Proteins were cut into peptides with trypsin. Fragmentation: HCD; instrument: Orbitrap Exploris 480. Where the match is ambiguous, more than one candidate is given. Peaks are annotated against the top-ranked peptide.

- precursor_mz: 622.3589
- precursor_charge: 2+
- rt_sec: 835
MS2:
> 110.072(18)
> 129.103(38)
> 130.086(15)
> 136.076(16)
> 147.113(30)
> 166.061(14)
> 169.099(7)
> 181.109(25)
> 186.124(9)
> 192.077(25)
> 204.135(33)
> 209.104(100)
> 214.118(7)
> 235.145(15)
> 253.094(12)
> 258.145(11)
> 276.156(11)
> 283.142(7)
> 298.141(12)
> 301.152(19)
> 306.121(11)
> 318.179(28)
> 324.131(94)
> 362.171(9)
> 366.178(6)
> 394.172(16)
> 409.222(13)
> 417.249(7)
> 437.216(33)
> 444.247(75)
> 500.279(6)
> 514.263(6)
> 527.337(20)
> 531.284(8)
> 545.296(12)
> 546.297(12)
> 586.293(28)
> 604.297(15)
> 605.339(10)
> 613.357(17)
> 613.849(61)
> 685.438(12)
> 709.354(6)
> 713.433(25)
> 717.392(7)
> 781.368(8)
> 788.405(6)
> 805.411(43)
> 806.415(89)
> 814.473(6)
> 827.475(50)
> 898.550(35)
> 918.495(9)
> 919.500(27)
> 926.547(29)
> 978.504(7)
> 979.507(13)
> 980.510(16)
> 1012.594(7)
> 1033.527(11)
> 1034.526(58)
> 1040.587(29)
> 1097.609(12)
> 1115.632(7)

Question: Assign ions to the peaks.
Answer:
147.11 → y1 +K
204.14 → y2 +G
318.18 → y3 +N
417.25 → y4 +V
717.39 → y7 +SVN
527.34 → b5
713.43 → b7 +SV
827.48 → b8 +N
926.55 → b9 +V
1040.59 → b10 +N
1097.61 → b11 +G
129.10 → y1-H2O
130.09 → y1-NH3
186.12 → y2-H2O
301.15 → y3-NH3
514.26 → y5-NH3
685.44 → a7
898.55 → a9
1012.59 → a10
613.36 → parent-H2O^2
613.85 → parent-NH3^2

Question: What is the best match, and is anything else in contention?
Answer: RGTIVSVNVNGK (confidence 99%)
Probably co-isolated: AHDLPYTPAEK [z=2] - b2 209.10, y2 276.16, b3 324.13, b4 437.22, y4 444.25, y5 545.30, y7 805.41, y8 918.50, y9 1033.53